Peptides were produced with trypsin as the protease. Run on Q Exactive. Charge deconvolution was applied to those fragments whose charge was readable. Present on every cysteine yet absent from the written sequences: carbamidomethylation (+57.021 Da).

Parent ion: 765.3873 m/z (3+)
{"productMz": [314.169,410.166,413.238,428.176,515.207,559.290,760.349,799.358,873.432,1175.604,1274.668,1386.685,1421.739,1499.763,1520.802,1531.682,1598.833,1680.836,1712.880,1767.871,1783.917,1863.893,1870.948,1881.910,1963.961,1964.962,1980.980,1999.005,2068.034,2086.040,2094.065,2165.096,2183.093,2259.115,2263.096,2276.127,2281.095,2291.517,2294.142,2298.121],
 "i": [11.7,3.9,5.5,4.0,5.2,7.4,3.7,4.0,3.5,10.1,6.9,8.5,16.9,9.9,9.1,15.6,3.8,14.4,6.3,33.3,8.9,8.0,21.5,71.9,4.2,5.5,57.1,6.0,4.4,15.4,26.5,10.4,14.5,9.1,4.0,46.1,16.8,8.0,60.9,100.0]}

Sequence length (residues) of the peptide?
It contains 20 residues.

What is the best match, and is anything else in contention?
EAIVNSCVFVHQTLHQANAR, high

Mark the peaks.
y5 559.29, y10 1175.60, y11 +V 1274.67, y12 +F 1421.74, y13 +V 1520.80, y14 +C 1680.84, y15 +S 1767.87, y16 +N 1881.91, y17 +V 1980.98, y18 +I 2094.07, y19 +A 2165.10, b3 +EAI 314.17, b4 +V 413.24, b16 1863.89, y17-NH3 1963.96, parent 2294.14, y17-NH3 iso1 1964.96

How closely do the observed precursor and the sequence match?
m/z (calc) = 765.3868; error = +0.6 ppm.

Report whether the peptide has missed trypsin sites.
Zero missed sites.

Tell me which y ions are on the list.
y5, y10, y11, y12, y13, y14, y15, y16, y17, y18 and y19.

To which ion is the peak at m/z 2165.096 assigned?
That peak, m/z 2165.096, is y19: the last 19 residues (AIVNSCVFVHQTLHQANAR), charge 1+.